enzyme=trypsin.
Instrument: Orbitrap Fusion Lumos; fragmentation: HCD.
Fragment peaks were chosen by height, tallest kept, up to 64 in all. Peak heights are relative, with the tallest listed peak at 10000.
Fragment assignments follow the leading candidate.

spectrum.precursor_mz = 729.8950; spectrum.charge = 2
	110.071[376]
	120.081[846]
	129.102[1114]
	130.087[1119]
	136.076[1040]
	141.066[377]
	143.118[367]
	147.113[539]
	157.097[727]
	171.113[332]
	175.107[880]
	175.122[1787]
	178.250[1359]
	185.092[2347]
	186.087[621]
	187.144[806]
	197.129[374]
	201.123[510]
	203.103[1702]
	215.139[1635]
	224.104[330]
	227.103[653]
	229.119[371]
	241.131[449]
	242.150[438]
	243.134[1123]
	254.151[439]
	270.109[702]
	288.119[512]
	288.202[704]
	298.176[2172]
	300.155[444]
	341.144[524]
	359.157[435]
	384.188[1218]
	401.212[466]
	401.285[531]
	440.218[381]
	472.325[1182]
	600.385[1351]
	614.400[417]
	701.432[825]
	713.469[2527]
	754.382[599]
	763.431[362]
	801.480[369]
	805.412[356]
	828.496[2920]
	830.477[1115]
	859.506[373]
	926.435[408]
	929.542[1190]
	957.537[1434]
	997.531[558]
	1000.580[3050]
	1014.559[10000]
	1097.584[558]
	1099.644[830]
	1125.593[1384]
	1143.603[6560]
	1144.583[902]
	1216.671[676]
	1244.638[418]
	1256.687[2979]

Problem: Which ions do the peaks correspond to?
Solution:
a(2): 175.107
y(1): 175.122
b(2)-H2O: 185.092
internal-TL-CO: 187.144
internal-TL-H2O: 197.129
internal-DL-CO: 201.123
b(2): 203.103
internal-TL: 215.139
internal-DL: 229.119
internal-LQ: 242.150
internal-LE: 243.134
y(2): 288.202
b(3)-H2O: 298.176
internal-LEG: 300.155
y(3): 401.285
y(4): 472.325
y(5): 600.385
y(6): 713.469
y(7): 828.496
y(8): 957.537
y(9)-NH3: 997.531
y(9): 1014.559
y(10)-H2O: 1125.593
y(10): 1143.603
y(11): 1256.687

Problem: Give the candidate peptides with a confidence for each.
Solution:
1. TTLEGEDLQALLR, confident, 99%
Likely interfering peptide: ESAAVAVESGLIVGR (2+, m/z 729.41): b(3) 288.119, b(4) 359.157, y(6) 614.400, y(7) 701.432, y(8) 830.477, y(9) 929.542, y(10) 1000.580, y(11) 1099.644